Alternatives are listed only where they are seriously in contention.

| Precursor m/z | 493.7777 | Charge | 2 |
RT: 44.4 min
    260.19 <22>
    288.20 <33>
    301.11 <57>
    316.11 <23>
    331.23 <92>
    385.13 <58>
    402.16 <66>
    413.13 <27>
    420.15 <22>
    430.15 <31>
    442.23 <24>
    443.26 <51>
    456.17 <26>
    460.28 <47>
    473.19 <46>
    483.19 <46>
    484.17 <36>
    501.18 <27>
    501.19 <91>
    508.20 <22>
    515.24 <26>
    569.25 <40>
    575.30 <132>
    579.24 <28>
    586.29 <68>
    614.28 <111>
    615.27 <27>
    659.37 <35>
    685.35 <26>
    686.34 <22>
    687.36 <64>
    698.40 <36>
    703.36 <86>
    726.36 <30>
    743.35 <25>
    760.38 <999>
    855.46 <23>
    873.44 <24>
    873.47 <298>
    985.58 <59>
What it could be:
* IIGQDEALK, probability 0.99
PTMs: none; Chemical formula: C43H75N11O15; Calculated monoisotopic mass: 985.5444 Da; Mass error: -3.6 ppm; Explained intensity: 62%; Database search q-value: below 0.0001; From protein: Heat shock protein 78, mitochondrial (hsp78, O74402); Location: 504-512; Observed mass: 985.541 Da
Peak annotations: y2 (260.19), internal-GQD (301.11), y3 (331.23), internal-GQDE (430.15), y4 (460.28), y5 (575.30), y6-H2O (685.35), y6-NH3 (686.34), y6 (703.36), y7-NH3 (743.35), y7 (760.38), y8-H2O (855.46), y8 (873.47)

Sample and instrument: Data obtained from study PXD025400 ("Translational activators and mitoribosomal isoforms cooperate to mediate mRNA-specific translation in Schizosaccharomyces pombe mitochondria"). The sample was sourced from Schizosaccharomyces pombe 927. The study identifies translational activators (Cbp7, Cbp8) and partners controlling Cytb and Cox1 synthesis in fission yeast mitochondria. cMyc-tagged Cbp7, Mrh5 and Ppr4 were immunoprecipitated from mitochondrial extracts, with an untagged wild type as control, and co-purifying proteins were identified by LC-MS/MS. The sample: material: mitochondria; extract: anti-cMyc immunoprecipitate. Enzymatic digestion was performed using trypsin. Spectra from timsTOF Pro.